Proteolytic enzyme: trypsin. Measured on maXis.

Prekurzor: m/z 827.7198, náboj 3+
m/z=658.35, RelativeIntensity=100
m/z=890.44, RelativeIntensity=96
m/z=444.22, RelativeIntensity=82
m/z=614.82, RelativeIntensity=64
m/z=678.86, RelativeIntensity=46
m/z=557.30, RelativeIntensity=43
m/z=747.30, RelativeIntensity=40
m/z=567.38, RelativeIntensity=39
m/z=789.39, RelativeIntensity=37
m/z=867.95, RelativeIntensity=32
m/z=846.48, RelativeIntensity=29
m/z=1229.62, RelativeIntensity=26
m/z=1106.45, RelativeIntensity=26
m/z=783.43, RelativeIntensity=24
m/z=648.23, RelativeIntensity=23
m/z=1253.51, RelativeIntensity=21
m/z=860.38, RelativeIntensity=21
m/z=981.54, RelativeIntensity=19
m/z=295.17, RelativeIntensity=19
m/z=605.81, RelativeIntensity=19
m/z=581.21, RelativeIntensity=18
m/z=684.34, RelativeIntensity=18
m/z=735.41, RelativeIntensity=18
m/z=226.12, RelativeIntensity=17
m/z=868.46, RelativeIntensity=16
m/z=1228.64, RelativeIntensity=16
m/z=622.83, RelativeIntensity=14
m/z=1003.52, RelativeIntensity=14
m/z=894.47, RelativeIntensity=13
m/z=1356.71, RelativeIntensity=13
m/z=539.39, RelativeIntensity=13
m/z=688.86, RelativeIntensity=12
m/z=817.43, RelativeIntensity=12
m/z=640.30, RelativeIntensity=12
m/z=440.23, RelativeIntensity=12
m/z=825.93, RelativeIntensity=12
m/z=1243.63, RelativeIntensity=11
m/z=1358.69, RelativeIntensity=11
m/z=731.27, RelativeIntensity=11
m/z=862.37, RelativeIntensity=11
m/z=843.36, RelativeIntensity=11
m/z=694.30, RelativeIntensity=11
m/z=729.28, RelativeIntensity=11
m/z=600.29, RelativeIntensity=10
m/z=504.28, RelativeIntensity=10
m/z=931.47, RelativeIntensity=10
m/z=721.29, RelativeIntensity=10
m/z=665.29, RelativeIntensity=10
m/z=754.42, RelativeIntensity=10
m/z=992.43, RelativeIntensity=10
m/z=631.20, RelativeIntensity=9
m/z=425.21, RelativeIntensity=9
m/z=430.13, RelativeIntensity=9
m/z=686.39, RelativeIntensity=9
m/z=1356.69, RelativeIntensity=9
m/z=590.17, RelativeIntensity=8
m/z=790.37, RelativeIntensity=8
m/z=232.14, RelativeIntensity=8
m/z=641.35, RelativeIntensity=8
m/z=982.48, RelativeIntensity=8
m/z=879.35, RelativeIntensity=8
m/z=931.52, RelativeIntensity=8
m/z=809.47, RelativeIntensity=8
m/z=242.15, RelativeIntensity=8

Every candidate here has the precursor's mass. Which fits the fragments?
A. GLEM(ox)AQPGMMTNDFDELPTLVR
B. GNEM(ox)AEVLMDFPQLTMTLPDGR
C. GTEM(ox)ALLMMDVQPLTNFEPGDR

Option B. Looking at matched b and y ions, we get 1 for A, 14 for B and 1 for C.

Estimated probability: 99%
Explained peaks: 226.12 [PQ internal], 232.14 [y2], 242.15 [QL internal], 444.22 [y4], 557.30 [y5], 605.81 [y11-H2O++], 614.82 [y11++], 631.20 [b6-NH3], 648.23 [b6], 658.35 [y6], 729.28 [b7-H2O], 747.30 [b7], 789.39 [y7], 843.36 [b8-NH3], 860.38 [b8], 890.44 [y8], 1003.52 [y9], 1106.45 [b10], 1228.64 [y11], 1253.51 [b11], 1358.69 [y12-NH3]